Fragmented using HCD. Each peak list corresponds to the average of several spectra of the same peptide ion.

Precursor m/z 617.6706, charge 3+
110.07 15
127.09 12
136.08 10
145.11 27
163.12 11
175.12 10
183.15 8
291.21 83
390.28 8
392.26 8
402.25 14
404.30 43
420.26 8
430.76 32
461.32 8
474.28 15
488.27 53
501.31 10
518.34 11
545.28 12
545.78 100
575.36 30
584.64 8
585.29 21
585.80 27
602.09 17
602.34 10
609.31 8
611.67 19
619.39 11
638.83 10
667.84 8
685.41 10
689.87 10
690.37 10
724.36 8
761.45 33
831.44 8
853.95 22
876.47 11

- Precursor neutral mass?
  A neutral mass of 1849.990 Da follows from (m/z − 1.00728) × 3.

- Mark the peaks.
  145.11,cleaved tag
291.21,y(1)+
404.30,y(2)+
430.76,b(6)++
488.27,b(7)++
501.31,y(3)-NH3+
518.34,y(3)+
545.78,b(8)++
575.36,y(4)+
611.67,prec-H2O+++
638.83,b(9)++
689.87,y(9)++
690.37,y(9)++ M+1
724.36,b(11)++
761.45,y(5)+
876.47,y(6)+

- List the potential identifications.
  (itraq4)-GGTLK(itraq4)DDDWGNIK(itraq4) [confident]